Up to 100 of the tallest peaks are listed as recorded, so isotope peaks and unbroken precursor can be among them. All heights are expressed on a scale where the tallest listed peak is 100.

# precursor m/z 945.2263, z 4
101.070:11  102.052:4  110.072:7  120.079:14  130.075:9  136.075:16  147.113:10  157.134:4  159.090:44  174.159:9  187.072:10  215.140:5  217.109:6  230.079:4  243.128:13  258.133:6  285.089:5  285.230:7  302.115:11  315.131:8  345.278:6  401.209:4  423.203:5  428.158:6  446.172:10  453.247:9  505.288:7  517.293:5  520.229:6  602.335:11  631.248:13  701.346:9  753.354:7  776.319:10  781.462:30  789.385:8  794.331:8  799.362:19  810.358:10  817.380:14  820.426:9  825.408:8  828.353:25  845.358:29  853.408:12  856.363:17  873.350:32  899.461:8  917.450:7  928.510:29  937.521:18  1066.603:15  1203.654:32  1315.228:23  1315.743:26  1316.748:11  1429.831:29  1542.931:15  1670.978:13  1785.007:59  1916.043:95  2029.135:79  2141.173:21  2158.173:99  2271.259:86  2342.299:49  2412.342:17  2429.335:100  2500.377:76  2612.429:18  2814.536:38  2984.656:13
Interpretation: GSWDGQYGLGEQASALEIMNQLLIHERPPPLTEK [99%]
Modifications: none | Formula: C167H261N45O53S | Calculated mass: 3776.8832 Da | Explained intensity: 69% | Order not shown by the fragments: G1-D4, G5-Q6, G8-L9, G10-Q12, E26-R27, P28-E33
Identified fragments:
- 101.070: imm. Q
- 110.072: imm. H
- 136.075: imm. Y
- 147.113: y1
- 159.090: imm. W
- 187.072: internal GE
- 215.140: internal LT
- 302.115: internal WD
- 315.131: internal GEQ
- 428.158: b4-H2O
- 446.172: b4
- 602.335: y10++
- 631.248: b6
- 776.319: b7-H2O
- 781.462: y7
- 1066.603: y9
- 1203.654: y10
- 1429.831: y12
- 1542.931: y13
- 1670.978: y14
- 1785.007: y15
- 1916.043: y16
- 2029.135: y17
- 2141.173: y18-NH3
- 2158.173: y18
- 2271.259: y19
- 2342.299: y20
- 2412.342: y21-NH3
- 2429.335: y21
- 2500.377: y22
- 2814.536: y25
- 2984.656: y27

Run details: Protease used: trypsin.